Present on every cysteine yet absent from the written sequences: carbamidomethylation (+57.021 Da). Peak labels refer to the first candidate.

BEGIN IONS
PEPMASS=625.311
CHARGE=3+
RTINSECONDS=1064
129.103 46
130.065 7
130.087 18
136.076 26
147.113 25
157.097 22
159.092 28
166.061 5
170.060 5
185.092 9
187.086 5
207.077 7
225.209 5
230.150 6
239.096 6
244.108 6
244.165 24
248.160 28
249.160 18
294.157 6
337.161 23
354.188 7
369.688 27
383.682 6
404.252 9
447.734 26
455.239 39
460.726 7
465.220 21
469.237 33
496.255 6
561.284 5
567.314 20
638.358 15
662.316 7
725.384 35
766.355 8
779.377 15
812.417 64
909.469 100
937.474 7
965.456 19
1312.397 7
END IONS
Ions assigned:
- y1-H2O, 129.103
- y1-NH3, 130.087
- immonium Y, 136.076
- y1, 147.113
- internal GV, 157.097
- immonium W, 159.092
- internal PS, 185.092
- y2-H2O, 230.150
- internal GW, 244.108
- y2, 248.160
- b3, 337.161
- y7-H2O++, 354.188
- y4, 404.252
- y9++, 455.239
- b4, 465.220
- y5, 567.314
- y6, 638.358
- y7, 725.384
- b7, 779.377
- y8, 812.417
- y9, 909.469
- b8, 965.456
Sequence: (carb)-GVHQKEGWPSSAYGVTK
Estimated probability: 80%
Runners-up: GVHQK(carb)EGWPSSAYGVTK (5%)
Same sequence; the site is what is uncertain.
Organism: Homo sapiens

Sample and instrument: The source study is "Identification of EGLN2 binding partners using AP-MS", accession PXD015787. The sample is from Homo sapiens. The sample: material: cell lysate GST pull-down; extract: GST affinity purification, tryptic peptides. Digestion enzyme: trypsin. Note that the data were acquired on Q Exactive with HCD fragmentation.